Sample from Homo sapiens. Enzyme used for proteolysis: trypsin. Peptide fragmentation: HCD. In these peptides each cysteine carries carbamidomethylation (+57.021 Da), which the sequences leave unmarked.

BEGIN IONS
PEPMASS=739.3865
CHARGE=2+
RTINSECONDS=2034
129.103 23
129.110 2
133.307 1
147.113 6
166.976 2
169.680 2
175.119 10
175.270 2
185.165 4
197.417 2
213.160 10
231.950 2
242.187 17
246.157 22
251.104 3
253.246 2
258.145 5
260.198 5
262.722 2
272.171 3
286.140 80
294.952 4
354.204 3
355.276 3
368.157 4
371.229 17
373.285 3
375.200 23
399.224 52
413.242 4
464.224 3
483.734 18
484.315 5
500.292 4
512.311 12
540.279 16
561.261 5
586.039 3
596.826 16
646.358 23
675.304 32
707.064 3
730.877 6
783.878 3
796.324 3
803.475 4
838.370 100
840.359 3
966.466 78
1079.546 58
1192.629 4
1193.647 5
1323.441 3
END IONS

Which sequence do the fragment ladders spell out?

Precursor: m/z 739.3865; charge: 2+; neutral mass: 1476.758 Da.

For the y series, read from the C-terminus and start from water plus a proton (19.018):
y1 175.119: +156.101 = R
y2 246.157: +71.038 = A
y3 375.200: +129.043 = E
y ion 561.261: +186.061 = a gap consistent with W, or A + D, or E + G
y ion 675.304: +114.043 = N
y ion 838.370: +163.066 = Y
y ion 966.466: +128.096 = K
y ion 1079.546: +113.080 = L/I
y ion 1192.629: +113.083 = L/I
Gap from the last y ion to MH+: 285.14 = a gap consistent with E + R, or V + W

b series, reading in from the N-terminus, initial value a proton (1.007):
b ion 286.140: +285.133 = a gap consistent with E + R, or V + W
b ion 399.224: +113.084 = L/I
b ion 512.311: +113.087 = L/I
b ion 803.475: +291.164 = a gap consistent with K + Y

Result: {285.133}LLKYN{186.061}EAR, incomplete where a mass is shown. L = Leu or Ile.

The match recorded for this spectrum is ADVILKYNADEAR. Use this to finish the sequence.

ADV accounts for the 285.133 gap (calc. 285.132).
AD accounts for the 186.061 gap (calc. 186.064).
Its calculated mass is 1476.757 Da, and the precursor gives 1476.758.

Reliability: 99%
Annotated peaks:
  838.370 y(7)
  286.140 b(3)
  966.466 y(8)
  1079.546 y(9)
  399.224 b(4)
  675.304 y(6)
  375.200 y(3)
  646.358 y(11)++
  246.157 y(2)
  483.734 y(8)++
  242.187 internal LK
  371.229 a(4)
  596.826 y(10)++
  540.279 y(9)++
  512.311 b(5)
  213.160 internal VI
  175.119 y(1)
  730.877 parent-NH3++
  561.261 y(5)
  258.145 a(3)
  484.315 a(5)
  803.475 b(7)
  185.165 internal VI-CO
  1192.629 y(10)